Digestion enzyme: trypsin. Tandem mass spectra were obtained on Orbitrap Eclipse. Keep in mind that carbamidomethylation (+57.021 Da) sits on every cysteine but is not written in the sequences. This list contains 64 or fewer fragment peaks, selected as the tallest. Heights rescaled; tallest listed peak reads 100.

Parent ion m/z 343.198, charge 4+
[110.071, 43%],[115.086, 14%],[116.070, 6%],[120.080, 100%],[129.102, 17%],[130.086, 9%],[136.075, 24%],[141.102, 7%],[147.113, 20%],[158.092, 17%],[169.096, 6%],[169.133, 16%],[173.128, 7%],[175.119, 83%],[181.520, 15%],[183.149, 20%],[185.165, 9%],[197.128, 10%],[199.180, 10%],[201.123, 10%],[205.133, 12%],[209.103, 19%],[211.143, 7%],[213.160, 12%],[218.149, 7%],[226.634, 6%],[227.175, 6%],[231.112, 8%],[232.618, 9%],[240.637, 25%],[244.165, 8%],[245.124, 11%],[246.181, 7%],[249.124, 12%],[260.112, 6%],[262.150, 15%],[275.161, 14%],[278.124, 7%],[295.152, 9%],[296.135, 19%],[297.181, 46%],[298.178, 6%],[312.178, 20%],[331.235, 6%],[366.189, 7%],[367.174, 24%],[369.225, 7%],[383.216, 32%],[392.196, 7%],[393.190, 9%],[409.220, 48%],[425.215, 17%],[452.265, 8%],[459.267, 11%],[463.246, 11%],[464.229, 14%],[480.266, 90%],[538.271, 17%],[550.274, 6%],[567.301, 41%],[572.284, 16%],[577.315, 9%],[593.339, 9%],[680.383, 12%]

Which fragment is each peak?
m/z 175.12: y1
m/z 312.18: y2
m/z 383.22: y3
m/z 240.64: y4²⁺
m/z 567.30: y5
m/z 680.38: y6
m/z 409.22: b4
m/z 593.34: b6
m/z 158.09: y1-NH3
m/z 295.15: y2-NH3
m/z 366.19: y3-NH3
m/z 463.25: y4-NH3
m/z 550.27: y5-NH3
m/z 244.17: a3
m/z 141.10: internal PA-CO
m/z 169.10: internal PA
m/z 173.13: internal LS-CO
m/z 183.15: internal LP-CO
m/z 201.12: internal LS
m/z 209.10: internal HA
m/z 211.14: internal LP
m/z 278.12: internal GTH-H2O
m/z 296.14: internal GTH
m/z 298.18: internal PLS
m/z 367.17: internal GTHA
m/z 393.19: internal SPAH
m/z 110.07: imm(H)

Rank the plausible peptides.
{"LGTHALPLSPAHR": "99%"}

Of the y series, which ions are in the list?
y1, y2, y3, y4, y5 and y6.